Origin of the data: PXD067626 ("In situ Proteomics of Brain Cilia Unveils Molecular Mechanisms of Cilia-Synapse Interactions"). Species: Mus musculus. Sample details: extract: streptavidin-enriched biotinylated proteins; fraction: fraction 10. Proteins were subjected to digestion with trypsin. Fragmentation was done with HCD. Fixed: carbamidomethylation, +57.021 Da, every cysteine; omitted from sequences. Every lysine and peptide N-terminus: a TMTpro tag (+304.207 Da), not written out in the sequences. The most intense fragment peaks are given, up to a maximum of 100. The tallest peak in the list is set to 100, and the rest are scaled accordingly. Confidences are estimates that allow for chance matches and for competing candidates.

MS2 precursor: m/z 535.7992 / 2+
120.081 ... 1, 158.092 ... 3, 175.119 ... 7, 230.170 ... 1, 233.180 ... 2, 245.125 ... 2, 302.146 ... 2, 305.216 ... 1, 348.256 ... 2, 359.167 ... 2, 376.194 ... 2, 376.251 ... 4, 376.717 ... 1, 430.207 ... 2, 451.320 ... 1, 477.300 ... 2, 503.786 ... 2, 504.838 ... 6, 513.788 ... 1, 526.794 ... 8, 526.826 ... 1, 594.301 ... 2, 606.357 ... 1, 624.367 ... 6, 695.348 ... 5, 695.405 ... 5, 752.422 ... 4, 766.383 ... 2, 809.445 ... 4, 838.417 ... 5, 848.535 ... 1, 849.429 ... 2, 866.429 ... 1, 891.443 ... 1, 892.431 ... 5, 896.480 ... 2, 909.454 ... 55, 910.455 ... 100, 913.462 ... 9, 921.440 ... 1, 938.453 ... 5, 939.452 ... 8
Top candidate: ATFAGGSR
Reliability: 99%
Elemental formula: C40[13C]7H76N12[15N]2O14
Calculated monoisotopic mass: 1069.5841 Da
Intensity explained: 24%
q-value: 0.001
Source protein: Protein furry homolog (Fry, E9Q8I9)
Taxon: Mus musculus
Neutral mass: 1069.584 Da
Marked peaks: [(175.119, "y1"), (376.194, "y4"), (594.301, "y6"), (695.348, "y7"), (376.251, "b1"), (477.300, "b2"), (624.367, "b3"), (695.405, "b4"), (752.422, "b5"), (809.445, "b6"), (896.480, "b7"), (158.092, "y1-NH3"), (245.125, "y2-NH3"), (302.146, "y3-NH3"), (359.167, "y4-NH3"), (430.207, "y5-NH3"), (606.357, "b3-H2O"), (348.256, "a1"), (526.794, "prec-H2O^2"), (120.081, "immonium F"), (305.216, "intact tag")]